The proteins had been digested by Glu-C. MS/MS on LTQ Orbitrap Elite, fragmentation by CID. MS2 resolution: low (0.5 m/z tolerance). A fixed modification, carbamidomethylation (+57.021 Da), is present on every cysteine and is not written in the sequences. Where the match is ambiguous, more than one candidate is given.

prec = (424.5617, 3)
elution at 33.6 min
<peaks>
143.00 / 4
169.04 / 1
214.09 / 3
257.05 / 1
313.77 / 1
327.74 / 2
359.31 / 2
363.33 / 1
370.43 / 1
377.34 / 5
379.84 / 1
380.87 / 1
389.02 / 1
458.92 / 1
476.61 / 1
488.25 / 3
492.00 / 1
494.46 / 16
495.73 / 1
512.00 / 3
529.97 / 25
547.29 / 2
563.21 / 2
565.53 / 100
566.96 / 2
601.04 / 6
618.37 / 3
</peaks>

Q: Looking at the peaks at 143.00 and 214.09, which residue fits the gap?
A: The step is 71.09; alanine (A) has residue mass 71.04 and matches it.

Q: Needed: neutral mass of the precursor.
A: M = (m/z − 1.00728) × 3 = 1270.663 Da.

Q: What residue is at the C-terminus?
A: Glutamate (E).

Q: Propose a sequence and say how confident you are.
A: AAAAARAAAAKEAE
Est. probability: 0.95
Competing matches: none

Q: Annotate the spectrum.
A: 565.53 y_12^2, 529.97 y_11^2, 494.46 y_10^2, 601.04 y_13^2, 377.34 y_12^3, 143.00 b_2, 618.37 y_6, 214.09 b_3